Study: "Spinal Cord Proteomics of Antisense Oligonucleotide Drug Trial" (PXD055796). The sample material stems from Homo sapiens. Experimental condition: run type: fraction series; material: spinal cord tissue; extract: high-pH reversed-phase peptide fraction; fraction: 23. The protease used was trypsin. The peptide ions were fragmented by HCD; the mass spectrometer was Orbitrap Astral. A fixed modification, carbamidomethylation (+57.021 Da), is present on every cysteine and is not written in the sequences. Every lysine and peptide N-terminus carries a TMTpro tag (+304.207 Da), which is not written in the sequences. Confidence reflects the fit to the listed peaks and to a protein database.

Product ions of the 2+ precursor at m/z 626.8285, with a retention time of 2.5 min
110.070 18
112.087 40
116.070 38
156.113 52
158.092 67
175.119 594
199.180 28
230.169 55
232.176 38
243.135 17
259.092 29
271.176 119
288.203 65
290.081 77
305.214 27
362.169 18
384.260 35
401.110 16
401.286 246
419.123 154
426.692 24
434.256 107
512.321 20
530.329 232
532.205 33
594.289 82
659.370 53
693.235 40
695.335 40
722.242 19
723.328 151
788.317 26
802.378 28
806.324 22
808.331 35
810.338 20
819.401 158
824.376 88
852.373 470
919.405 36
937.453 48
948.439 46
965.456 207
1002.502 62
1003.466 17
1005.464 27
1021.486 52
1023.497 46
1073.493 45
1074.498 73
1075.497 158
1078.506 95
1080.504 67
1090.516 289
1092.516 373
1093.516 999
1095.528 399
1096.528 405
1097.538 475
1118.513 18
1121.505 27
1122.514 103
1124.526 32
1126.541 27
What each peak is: y1 +R at 175.12 | y2 +I at 288.20 | y3 +I at 401.29 | y4 +E at 530.33 | y5 +E at 659.37 | y6 +C at 819.40 | b1 +E at 434.26 | b2 +C at 594.29 | b3 +E at 723.33 | b4 +E at 852.37 | b5 +I at 965.46 | y1-NH3 at 158.09 | y2-NH3 at 271.18 | y3-NH3 at 384.26 | y4-H2O at 512.32 | y6-NH3 at 802.38 | a3 at 695.34 | a4 at 824.38 | internal-CEE-H2O at 401.11 | internal-CEE at 419.12 | internal-CEEI at 532.21 | imm R-NH3 at 112.09 | tag ion at 305.21
Ranking:
1. ECEEIIR: 99%
Molecular formula: C46[13C]7H90N12[15N]2O18S
Theoretical neutral mass: 1251.6454 Da
Error: -2.3 ppm
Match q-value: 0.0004
From protein: Fibrinogen beta chain (FGB, P02675)
Taxon: Homo sapiens